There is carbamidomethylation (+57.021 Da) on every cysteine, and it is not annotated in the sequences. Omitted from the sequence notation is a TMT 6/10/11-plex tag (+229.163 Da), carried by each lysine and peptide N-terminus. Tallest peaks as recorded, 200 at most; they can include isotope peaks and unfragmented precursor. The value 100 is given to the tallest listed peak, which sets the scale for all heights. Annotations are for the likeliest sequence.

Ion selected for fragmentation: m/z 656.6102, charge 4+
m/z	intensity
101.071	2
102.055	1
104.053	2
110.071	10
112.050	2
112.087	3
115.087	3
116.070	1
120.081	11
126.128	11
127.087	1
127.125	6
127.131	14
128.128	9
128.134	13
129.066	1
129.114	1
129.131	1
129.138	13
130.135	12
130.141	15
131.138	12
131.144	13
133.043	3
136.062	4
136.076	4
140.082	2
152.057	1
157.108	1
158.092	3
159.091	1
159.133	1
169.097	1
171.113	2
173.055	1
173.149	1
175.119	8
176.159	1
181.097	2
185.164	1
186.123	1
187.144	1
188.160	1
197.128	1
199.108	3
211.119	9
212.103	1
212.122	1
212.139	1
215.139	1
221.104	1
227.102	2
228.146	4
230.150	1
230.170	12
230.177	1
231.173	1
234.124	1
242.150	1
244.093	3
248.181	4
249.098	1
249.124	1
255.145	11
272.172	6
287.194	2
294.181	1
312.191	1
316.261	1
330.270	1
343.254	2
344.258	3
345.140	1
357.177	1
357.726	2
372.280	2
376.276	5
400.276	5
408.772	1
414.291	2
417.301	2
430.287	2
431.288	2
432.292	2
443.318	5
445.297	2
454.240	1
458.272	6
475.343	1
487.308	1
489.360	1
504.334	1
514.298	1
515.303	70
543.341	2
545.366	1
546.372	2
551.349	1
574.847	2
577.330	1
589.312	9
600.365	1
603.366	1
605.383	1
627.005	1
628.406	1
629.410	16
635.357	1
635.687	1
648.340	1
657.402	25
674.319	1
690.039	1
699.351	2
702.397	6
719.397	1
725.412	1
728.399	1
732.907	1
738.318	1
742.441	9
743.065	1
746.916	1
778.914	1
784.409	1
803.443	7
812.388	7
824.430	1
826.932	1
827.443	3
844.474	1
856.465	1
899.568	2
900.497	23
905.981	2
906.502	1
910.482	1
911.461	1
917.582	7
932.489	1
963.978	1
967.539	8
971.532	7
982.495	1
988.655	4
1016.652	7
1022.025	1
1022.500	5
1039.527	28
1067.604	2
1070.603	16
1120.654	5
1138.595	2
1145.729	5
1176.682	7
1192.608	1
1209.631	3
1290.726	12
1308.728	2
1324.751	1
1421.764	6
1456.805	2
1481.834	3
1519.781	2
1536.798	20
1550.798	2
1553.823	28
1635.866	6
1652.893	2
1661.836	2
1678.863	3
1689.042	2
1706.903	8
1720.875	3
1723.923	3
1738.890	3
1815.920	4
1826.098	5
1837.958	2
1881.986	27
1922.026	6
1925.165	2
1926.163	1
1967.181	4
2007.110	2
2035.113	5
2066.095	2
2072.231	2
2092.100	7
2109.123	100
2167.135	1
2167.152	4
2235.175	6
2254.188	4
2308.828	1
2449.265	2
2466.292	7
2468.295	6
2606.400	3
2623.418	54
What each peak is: y1+ at 175.119 | y2+ at 272.172 | y3++ at 186.123 | y4+ at 458.272 | y5+ at 589.312 | y6+ at 702.397 | y7+ at 803.443 | y8+ at 900.497 | y9+ at 971.532 | y10+ at 1070.603 | y14++ at 778.914 | y17+ at 1881.986 | y19+ at 2109.123 | b1+ at 287.194 | b2+ at 400.276 | b3+ at 515.303 | b5+ at 742.441 | b8+ at 1067.604 | b10+ at 1324.751 | b12+ at 1553.823 | b13+ at 1652.893 | b14+ at 1723.923 | b16+ at 1922.026 | b17+ at 2035.113 | y1-H2O+ at 157.108 | y1-NH3+ at 158.092 | y2-NH3+ at 255.145 | y17-H2O++ at 932.489 | y19-NH3+ at 2092.100 | b5-NH3+ at 725.412 | b11-NH3+ at 1421.764 | b12-NH3+ at 1536.798 | b13-NH3+ at 1635.866 | b14-NH3+ at 1706.903 | b19-H2O+ at 2235.175 | a2+ at 372.280 | a3+ at 487.308 | a17+ at 2007.110 | precursor+ at 2623.418 | internal-AP at 169.097 | internal-VA at 171.113 | internal-PT-H2O at 181.097 | internal-TL-CO at 187.144 | internal-VP at 197.128 | internal-PT at 199.108 | internal-TL at 215.139 | internal-PE at 227.102 | internal-AR at 228.146 | internal-PTL-H2O at 294.181 | internal-PTL at 312.191 | internal-ARPE at 454.240 | immonium E at 102.055 | immonium M at 104.053 | immonium R-NH3 at 112.087 | immonium R at 129.114 | intact tag at 230.170 | tag reporter at 126.128 | tag reporter at 127.125 | tag reporter at 127.131 | tag reporter at 128.128 | tag reporter at 128.134 | tag reporter at 129.131 | tag reporter at 129.138 | tag reporter at 130.135 | tag reporter at 130.141 | tag reporter at 131.138 | tag reporter at 131.144 | intact tag isotope at 231.173
Candidates:
  GLDARPEVTRNDVAPTLMSVPR (99%)
Mods: only the fixed ones; Chemical formula: C109[13C]4H192N33[15N]O35S; Monoisotopic mass: 2622.4115 Da; Error: +0.1 ppm; Share of listed intensity explained: 63%; Backbone bonds with an ion: 16 of 21; Organism: Homo sapiens; Observed mass: 2622.412 Da

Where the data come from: The biological material was derived from Homo sapiens. Conditions of this sample: material: esophageal biopsy; multiplexed: Barrett's esophagus, paired adjacent normal and non-Barrett's control biopsies. Protease used: trypsin. Analysis was carried out on Q Exactive HF-X. The peak lists were processed by MaxQuant, which moves fragments of known charge to their 1+ m/z.